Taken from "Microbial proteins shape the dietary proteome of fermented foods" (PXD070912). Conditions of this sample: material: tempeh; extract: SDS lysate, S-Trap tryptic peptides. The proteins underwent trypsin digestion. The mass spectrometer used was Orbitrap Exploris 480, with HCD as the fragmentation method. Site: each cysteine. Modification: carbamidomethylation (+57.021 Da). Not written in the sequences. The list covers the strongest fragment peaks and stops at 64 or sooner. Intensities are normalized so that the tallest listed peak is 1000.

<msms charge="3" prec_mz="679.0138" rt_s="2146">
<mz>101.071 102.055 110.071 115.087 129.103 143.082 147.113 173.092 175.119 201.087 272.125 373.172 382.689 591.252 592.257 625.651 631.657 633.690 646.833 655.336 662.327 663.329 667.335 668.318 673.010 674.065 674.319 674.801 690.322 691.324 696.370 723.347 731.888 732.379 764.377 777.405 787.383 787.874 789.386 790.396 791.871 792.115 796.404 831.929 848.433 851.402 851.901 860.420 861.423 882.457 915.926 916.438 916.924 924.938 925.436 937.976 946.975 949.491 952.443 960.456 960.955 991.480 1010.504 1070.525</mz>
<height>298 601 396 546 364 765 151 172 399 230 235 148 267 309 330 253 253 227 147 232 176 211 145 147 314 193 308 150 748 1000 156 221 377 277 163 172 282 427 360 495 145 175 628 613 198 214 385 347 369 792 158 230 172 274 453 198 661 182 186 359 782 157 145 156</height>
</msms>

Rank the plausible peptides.
AAETAEAAKN[Deamidated]KTAETAEVTK
Probability correct: 90%
Close rivals: none in contention

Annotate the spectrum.
882.457 (y17++), 143.082 (b2), 946.975 (y18++), 796.404 (y15++), 831.929 (y16++), 102.055 (imm(E)), 115.087 (a2), 731.888 (y14++), 129.103 (y1-H2O), 673.010 (prec-H2O+++), 631.657 (y18+++), 272.125 (b3), 655.336 (y19+++), 937.976 (y18-H2O++), 848.433 (y8), 949.491 (y9), 777.405 (y7), 696.370 (y13++), 147.113 (y1), 373.172 (b4)